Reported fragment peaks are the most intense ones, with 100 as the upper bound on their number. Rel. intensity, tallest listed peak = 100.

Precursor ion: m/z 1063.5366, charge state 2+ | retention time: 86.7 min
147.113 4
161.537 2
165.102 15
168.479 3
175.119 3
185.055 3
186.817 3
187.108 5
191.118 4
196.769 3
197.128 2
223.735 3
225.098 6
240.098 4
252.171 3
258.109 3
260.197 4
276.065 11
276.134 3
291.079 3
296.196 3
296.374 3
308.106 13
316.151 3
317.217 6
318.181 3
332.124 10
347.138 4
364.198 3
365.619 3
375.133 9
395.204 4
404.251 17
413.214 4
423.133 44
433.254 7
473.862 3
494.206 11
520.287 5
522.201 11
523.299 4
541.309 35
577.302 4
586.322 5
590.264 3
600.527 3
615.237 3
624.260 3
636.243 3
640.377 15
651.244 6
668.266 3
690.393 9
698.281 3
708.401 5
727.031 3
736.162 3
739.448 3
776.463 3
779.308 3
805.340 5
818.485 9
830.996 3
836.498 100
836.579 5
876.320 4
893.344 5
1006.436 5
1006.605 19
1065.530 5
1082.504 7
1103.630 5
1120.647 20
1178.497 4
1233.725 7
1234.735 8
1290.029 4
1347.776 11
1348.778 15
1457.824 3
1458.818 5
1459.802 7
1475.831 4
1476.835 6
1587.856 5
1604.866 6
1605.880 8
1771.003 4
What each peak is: {"y1": 147.113, "y2": 260.197, "y3": 317.217, "y4": 404.251, "y5": 541.309, "y6": 640.377, "y7": 739.448, "y8": 836.498, "y10": 1006.605, "y11": 1120.647, "y12": 1233.725, "y13": 1347.776, "y14": 1475.831, "y15": 1604.866, "b2": 308.106, "b3": 423.133, "b4": 522.201, "b5": 651.244, "b6": 779.308, "b7": 893.344, "b8": 1006.436, "y5-H2O": 523.299, "y8-H2O": 818.485, "y11-NH3": 1103.630, "y14-H2O": 1457.824, "y14-NH3": 1458.818, "y15-NH3": 1587.856, "b7-NH3": 876.320, "a4": 494.206, "int(PV)": 197.128, "int(HS)": 225.098, "int(EQ-H2O)": 240.098, "int(EQ)": 258.109, "int(C[Carbamidomethyl]D)": 276.065, "int(PVV)": 296.196, "int(C[Carbamidomethyl]DV)": 375.133, "int(HSGL)": 395.204, "int(PVVH)": 433.254, "int(PVVHS)": 520.287, "y12 iso1": 1234.735, "y13 iso1": 1348.778, "y14 iso1": 1476.835, "y15 iso1": 1605.880}
Call: FC[Carbamidomethyl]DVEQNLNGIPVVHSGLK
Conf.: very strong
Formula: C93H148N26O29S | Error: -1.9 ppm | Explained intensity: 72% | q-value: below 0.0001 | Protein match: Uricase (uox, A0A8C4IAE6) | Protein positions: 135-153

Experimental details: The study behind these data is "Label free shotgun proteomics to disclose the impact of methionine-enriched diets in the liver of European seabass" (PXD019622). The sample originates from Dicentrarchus labrax. Liver protein extracted in urea/thiourea/CHAPS, 2-D cleanup, SP3 preparation, Trypsin/LysC digestion; nanoLC on 50 cm C18 EASY-Spray column coupled to Q Exactive, positive DDA top-10 HCD; TOP3 precursor-intensity label-free quantification. The sample: material: liver; time: 85 days of feeding. For digestion, trypsin was used. Recorded on Q Exactive.